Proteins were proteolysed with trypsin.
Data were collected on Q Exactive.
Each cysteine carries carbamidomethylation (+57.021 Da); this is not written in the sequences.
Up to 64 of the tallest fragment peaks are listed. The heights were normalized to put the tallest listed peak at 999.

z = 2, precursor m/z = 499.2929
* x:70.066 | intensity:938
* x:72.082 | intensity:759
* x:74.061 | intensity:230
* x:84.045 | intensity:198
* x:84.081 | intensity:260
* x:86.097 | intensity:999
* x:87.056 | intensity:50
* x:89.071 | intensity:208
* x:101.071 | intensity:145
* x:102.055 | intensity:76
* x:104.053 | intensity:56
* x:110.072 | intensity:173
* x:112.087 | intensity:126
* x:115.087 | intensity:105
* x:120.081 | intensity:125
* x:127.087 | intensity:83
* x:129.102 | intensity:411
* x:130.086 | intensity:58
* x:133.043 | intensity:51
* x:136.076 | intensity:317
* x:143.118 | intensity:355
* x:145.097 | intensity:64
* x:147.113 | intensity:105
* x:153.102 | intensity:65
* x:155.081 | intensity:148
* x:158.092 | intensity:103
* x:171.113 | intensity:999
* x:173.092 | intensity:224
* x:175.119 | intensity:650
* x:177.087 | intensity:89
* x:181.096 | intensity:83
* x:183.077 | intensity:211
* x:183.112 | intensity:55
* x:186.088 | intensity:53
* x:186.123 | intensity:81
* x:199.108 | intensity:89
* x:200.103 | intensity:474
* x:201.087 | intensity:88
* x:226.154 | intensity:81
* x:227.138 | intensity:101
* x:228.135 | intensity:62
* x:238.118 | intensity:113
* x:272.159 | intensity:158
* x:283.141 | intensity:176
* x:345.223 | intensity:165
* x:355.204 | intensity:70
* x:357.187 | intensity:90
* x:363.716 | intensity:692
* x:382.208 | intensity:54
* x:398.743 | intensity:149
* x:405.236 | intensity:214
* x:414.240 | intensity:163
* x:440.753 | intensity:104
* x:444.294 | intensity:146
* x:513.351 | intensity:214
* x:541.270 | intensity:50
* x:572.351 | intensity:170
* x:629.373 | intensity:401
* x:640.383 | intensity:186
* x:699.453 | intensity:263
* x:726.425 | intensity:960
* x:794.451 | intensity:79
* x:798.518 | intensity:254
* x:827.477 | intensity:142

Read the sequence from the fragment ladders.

Precursor m/z = 499.2929, charge = 2+, neutral mass = 996.571 Da.

y ions: C-terminus first, starting mass water plus a proton (19.018):
y1 175.119: +156.101 = R
y3 345.223: +170.104 = a gap (could be A + V, or G + L/I, in either order)
y4 444.294: +99.071 = V
y5 572.351: +128.057 = Q
y6 629.373: +57.022 = G
y7 726.425: +97.052 = P
y8 827.477: +101.052 = T
Beyond the last y ion, up to the whole peptide (MH+): 170.10 = a gap (could be A + V, or G + L/I, in either order)

b series, read from the N-terminus, starting from a proton (1.007):
b2 171.113: +170.106 = a gap (could be A + V, or G + L/I, in either order)
b3 272.159: +101.046 = T

Putting the steps together: <gap 170.106>TPGQV<gap 170.104>R. This is not a full sequence.

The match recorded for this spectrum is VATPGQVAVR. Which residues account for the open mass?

170.106 = VA (calculated 170.106)
170.104 = AV (calculated 170.106)
Total: 996.572 Da calculated, 996.571 Da from the precursor.

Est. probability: 99%
Ion assignments: immonium P (70.07), immonium V (72.08), immonium T (74.06), immonium Q-NH3 (84.05), immonium Q (101.07), immonium R-NH3 (112.09), int. PG-CO (127.09), a2 (143.12), int. AT-CO (145.10), b2-H2O (153.10), int. PG (155.08), y1-NH3 (158.09), b2 (171.11), int. AT (173.09), y1 (175.12), int. TP-H2O (181.10), int. GQ (186.09), int. TP (199.11), int. QV (228.14), b3 (272.16), int. PGQ (283.14), y3 (345.22), y7-NH3^2 (355.20), y7^2 (363.72), int. PGQV (382.21), y8-H2O^2 (405.24), y8^2 (414.24), y9-H2O^2 (440.75), y4 (444.29), y5 (572.35), y6 (629.37), y7 (726.43), y8 (827.48)